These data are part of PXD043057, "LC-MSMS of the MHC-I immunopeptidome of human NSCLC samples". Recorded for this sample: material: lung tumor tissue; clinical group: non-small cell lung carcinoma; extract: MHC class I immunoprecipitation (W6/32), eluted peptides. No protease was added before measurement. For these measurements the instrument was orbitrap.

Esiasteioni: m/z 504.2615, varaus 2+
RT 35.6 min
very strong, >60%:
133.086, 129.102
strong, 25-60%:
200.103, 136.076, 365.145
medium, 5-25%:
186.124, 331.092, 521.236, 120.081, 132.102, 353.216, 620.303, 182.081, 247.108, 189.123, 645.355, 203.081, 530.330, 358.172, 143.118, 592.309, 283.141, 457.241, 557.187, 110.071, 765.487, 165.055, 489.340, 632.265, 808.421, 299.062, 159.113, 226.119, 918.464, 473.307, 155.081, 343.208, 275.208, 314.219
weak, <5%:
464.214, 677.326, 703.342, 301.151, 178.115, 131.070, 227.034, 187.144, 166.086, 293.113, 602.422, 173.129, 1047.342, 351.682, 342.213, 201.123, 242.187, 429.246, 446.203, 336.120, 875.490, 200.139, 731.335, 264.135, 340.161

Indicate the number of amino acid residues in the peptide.
10 amino acid residues.

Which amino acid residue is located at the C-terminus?
Leucine or isoleucine, i.e. L/I.

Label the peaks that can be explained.
- y1+, 132.102
- y2+, 189.123
- y5+, 473.307
- y6+, 530.330
- y7+, 645.355
- y8+, 808.421
- b2+, 200.103
- y9-H2O+, 918.464
- internal DGK, 301.151
- internal YDG, 336.120
- internal GKGV, 342.213
- internal DGKG, 358.172
- internal YDGK, 464.214
- Y immonium, 136.076

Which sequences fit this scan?
AQYDGKGVGL [99%]

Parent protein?
Collagen alpha-2(I) chain (COL1A2, P08123), residues 79 to 88.

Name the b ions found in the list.
b2.